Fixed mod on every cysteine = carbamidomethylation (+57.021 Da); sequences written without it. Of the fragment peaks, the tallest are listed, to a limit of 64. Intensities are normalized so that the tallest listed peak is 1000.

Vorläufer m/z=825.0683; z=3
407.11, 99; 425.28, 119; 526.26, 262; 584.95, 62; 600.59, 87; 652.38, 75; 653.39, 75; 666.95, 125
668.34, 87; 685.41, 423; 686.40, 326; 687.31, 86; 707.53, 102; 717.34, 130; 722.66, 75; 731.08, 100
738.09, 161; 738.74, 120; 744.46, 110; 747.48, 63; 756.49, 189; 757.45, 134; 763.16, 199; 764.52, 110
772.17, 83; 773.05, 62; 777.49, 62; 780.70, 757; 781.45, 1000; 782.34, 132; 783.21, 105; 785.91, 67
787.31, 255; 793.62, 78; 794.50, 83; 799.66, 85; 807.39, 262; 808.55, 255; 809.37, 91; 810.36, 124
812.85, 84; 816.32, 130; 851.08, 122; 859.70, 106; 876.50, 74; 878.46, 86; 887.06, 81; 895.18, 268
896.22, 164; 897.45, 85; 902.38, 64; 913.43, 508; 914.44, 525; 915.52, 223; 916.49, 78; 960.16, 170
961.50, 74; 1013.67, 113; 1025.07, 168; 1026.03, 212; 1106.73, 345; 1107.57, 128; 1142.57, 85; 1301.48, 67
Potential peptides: {"NFYMNKDFRDEVSAAPNQQAK": "99%"}
Calculated mass: 2472.1492 Da
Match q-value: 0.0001
Order taken from the database: M4-N5, K6-D7, R9-D10, S13-A14, P16-K21
Matched peaks: 407.11 (b3-H2O), 425.28 (b3), 652.38 (b5-H2O), 668.34 (y6-NH3), 685.41 (y6), 707.53 (y13++), 731.08 (b11++), 756.49 (y7), 780.70 (b12++ or y14++), 787.31 (y20+++), 810.36 (y8-NH3), 859.70 (b14++), 895.18 (b15++), 902.38 (y16++), 913.43 (b7), 914.44 (y9), 915.52 (y9 13C), 1013.67 (y10), 1025.07 (y18++), 1106.73 (y19++), 1142.57 (y11)

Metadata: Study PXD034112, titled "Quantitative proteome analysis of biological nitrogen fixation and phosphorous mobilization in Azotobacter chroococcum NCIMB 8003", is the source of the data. Conditions of this sample: organism: Azotobacter chroococcum; strain: NCIMB 8003; material: cells. Digested with trypsin. Precursors were fragmented using CID; instrument: Orbitrap Fusion. Fragments were measured at unit resolution, so match them within 0.5 m/z.